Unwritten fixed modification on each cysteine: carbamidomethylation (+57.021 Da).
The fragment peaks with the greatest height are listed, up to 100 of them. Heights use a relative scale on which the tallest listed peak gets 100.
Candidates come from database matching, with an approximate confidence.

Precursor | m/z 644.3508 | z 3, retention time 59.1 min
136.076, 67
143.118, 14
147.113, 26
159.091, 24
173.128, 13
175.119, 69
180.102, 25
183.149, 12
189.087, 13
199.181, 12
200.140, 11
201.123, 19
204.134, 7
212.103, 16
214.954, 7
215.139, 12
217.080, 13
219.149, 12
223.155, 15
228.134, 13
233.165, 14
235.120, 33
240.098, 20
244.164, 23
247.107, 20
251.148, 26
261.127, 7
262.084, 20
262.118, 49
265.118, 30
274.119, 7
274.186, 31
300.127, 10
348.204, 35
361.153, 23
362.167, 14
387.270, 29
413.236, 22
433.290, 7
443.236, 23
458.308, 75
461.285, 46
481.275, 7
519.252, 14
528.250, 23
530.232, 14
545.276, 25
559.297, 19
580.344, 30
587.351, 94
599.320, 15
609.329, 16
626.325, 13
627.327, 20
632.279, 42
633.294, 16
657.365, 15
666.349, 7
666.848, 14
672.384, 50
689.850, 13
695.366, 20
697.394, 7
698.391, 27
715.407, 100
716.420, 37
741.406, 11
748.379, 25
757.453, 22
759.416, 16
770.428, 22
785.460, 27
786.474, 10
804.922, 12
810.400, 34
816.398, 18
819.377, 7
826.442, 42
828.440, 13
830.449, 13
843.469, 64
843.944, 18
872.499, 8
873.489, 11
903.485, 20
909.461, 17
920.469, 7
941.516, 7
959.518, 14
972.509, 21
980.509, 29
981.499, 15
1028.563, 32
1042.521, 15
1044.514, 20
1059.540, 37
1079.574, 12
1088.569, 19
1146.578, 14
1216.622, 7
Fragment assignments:
mz,ion
175.119,y(1) +R
274.186,y(2) +V
387.270,y(3) +L
458.308,y(4) +A
587.351,y(5) +E
715.407,y(6) +Q
843.469,y(7) +Q
972.509,y(8) +E
1059.540,y(9) +S
1146.578,y(10) +S
909.461,y(16)²⁺
348.204,b(3) +IPH
461.285,b(4) +I
672.384,b(6) +PN
785.460,b(7) +L
872.499,b(8) +S
959.518,b(9) +S
1088.569,b(10) +E
1216.622,b(11) +Q
697.394,y(6)-H2O
698.391,y(6)-NH3
826.442,y(7)-NH3
413.236,y(7)-H2O²⁺
1042.521,y(9)-NH3
941.516,b(9)-H2O
183.149,a(2)
433.290,a(4)
559.297,PHIPN internal
Peptide call: IPHIPNLSSEQQEALVR
Certainty: almost certain
Other possibilities: none found
Mods: none
Monoisotopic mass: 1930.0272 Da
Precursor error: +1.7 ppm
Neutral mass: 1930.031 Da

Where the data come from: Species of origin: Nasonia vitripennis. For digestion, trypsin was used. Acquisition was done on Q Exactive HF.